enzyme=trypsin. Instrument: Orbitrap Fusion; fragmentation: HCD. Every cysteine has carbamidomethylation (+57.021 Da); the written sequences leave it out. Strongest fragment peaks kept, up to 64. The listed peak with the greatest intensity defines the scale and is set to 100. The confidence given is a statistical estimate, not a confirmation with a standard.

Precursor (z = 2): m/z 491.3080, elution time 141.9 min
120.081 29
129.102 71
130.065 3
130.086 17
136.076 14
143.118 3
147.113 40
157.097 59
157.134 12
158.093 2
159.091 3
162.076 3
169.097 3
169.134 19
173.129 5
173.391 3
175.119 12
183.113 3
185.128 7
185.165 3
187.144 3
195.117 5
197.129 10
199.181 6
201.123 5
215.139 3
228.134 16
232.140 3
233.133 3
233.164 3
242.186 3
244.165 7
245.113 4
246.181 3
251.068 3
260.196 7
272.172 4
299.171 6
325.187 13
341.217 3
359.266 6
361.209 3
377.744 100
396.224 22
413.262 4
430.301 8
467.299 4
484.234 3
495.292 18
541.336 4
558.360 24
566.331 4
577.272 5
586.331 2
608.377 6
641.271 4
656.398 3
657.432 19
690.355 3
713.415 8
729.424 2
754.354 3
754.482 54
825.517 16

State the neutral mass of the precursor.
980.601 Da, where the mass equals 2 times (m/z − 1.00728).

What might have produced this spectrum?
[+43.0058]-LAPVQAVLK
ID confidence: highly likely
Not ruled out: -

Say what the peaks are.
* 129.10 = a(1)
* 130.09 = y(1)-NH3
* 147.11 = y(1)
* 157.10 = b(1)
* 169.10 = internal AP
* 169.13 = internal PV-CO
* 197.13 = internal PV
* 228.13 = b(2)
* 242.19 = y(2)-H2O
* 260.20 = y(2)
* 299.17 = internal VQA
* 325.19 = b(3)
* 359.27 = y(3)
* 377.74 = y(7)++
* 396.22 = internal APVQ
* 413.26 = y(8)++
* 430.30 = y(4)
* 495.29 = internal PVQAV
* 541.34 = y(5)-NH3
* 558.36 = y(5)
* 608.38 = internal PVQAVL
* 657.43 = y(6)
* 754.48 = y(7)
* 825.52 = y(8)

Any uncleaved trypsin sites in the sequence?
None present.